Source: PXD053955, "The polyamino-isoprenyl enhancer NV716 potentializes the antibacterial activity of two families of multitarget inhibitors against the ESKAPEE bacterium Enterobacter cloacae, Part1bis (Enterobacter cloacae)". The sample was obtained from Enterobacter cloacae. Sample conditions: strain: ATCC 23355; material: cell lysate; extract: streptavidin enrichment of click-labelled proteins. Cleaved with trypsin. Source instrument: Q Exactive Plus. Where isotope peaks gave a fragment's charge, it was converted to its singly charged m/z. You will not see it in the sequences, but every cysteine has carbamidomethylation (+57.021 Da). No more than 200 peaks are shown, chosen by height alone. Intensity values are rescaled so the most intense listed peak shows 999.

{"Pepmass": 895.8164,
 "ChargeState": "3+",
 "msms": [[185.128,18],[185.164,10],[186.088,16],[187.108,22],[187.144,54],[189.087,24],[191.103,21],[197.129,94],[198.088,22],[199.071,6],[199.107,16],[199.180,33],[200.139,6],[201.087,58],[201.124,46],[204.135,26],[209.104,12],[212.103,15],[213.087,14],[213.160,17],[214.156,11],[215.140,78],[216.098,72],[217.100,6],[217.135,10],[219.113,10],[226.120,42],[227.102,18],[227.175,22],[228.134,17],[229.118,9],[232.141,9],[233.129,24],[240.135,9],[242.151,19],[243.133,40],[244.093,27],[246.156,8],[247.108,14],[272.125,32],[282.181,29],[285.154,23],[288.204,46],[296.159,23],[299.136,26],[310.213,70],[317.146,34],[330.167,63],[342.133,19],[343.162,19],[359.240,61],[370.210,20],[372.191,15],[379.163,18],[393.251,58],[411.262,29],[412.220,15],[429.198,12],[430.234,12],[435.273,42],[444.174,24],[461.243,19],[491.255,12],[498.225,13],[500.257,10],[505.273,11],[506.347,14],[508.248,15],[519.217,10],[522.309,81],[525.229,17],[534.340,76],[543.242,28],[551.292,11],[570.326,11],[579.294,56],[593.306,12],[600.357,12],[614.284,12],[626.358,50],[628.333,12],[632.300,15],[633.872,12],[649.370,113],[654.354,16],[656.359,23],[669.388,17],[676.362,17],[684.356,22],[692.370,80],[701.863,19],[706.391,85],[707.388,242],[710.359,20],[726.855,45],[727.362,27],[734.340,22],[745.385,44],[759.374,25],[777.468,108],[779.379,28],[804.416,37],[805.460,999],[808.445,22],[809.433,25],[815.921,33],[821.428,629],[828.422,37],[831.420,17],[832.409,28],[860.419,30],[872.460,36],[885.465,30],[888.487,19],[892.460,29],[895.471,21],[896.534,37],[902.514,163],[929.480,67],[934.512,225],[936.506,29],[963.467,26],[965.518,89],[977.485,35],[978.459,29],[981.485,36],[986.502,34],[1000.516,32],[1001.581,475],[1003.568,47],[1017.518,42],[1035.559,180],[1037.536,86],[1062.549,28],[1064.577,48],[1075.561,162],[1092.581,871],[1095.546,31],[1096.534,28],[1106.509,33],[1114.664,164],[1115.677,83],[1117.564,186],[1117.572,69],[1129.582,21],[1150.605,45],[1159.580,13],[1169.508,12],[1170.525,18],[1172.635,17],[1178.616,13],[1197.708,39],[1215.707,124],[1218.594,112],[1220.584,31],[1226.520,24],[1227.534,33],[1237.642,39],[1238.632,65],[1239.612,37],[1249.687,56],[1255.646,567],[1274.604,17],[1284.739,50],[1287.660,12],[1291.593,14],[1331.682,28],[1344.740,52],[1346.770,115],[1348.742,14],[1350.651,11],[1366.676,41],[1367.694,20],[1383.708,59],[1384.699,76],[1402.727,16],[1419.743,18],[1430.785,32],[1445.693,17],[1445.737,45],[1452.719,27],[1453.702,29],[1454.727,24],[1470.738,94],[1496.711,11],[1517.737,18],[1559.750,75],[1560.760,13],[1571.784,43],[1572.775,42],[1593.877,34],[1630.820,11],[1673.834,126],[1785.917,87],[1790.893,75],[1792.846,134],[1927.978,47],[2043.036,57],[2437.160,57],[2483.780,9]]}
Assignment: IIAHVDGVPVLTSQYGTINGQYALR (probable) or IIAHVDGVPVLTSQYGTLNGQYALR (outside chance)
These differ only by I and L, which have the same mass.
Molecular formula: C121H193N33O36; Theoretical neutral mass: 2684.4286 Da; Precursor error: -0.5 ppm; Intensity explained: 61%; Backbone bonds with an ion: 20 of 24; Precursor neutral mass: 2684.427 Da; Order taken from the database: A3-H4, G20-Q21, L24-R25
Explained peaks for the leading candidate:
185.128  internal-IA
185.164  internal-VL-CO
186.088  internal-GQ
187.144  internal-LT-CO
189.087  internal-TS
197.129  internal-VP
198.088  internal-SQ-H2O
199.180  a2
200.139  internal-IN-CO
209.104  internal-AH
213.160  internal-VL
215.140  internal-LT
216.098  internal-SQ
217.100  internal-SQ 13C
227.175  b2
228.134  internal-IN
272.125  internal-VDG
285.154  internal-ING
288.204  y2
299.136  internal-TSQ-H2O
310.213  internal-PVL
317.146  internal-TSQ
359.240  y3
379.163  internal-SQY
411.262  internal-PVLT
430.234  internal-LTSQ
435.273  b4
505.273  y4-NH3
506.347  a5
522.309  y4
534.340  b5
628.333  y11++
649.370  b6
706.391  b7
707.388  y6
777.468  a8
805.460  b8
821.428  y7
902.514  b9
934.512  y8
1001.581  b10
1035.559  y9
1075.561  y10-NH3
1092.581  y10
1114.664  b11
1115.677  b11 13C
1117.572  y21-NH3++
1197.708  b12-H2O
1215.707  b12
1237.642  y11-H2O
1238.632  y11-NH3
1255.646  y11
1284.739  b13-H2O
1366.676  y12-NH3
1383.708  y12
1384.699  y12 13C
1452.719  y13-H2O
1453.702  y13-NH3
1470.738  y13
1571.784  y14
1572.775  y14 13C
1593.877  b15